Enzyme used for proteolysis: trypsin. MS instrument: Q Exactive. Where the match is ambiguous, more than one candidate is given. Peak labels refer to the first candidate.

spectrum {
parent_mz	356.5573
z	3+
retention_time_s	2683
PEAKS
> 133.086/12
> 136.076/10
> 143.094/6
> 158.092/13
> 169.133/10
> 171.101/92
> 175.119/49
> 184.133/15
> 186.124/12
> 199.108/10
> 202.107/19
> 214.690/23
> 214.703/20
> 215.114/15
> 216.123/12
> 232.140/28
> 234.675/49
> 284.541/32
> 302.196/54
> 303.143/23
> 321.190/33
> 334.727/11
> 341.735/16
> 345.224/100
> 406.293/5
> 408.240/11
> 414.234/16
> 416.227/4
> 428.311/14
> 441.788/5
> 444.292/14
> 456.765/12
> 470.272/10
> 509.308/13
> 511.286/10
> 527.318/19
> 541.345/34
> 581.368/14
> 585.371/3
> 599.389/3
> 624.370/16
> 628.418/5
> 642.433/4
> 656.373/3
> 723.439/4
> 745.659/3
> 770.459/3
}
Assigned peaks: 175.12 [y1+ +R] | 232.14 [y2+ +G] | 345.22 [y3+ +I] | 444.29 [y4+ +V] | 541.35 [y5+ +P] | 656.37 [y6+ +D] | 527.32 [b5+] | 624.37 [b6+ +P] | 723.44 [b7+ +V] | 158.09 [y1-NH3+] | 215.11 [y2-NH3+] | 509.31 [b5-H2O+] | 414.23 [internal GKLD]
Proposed peptides:
#1 LGKLDPVIGR: 0.99
Chemical formula: C48H86N14O13
Monoisotopic mass: 1066.6499 Da
Bond coverage: 6 of 9
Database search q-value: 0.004
Neutral mass: 1066.650 Da
Order not fixed by the main ion series: L1-L4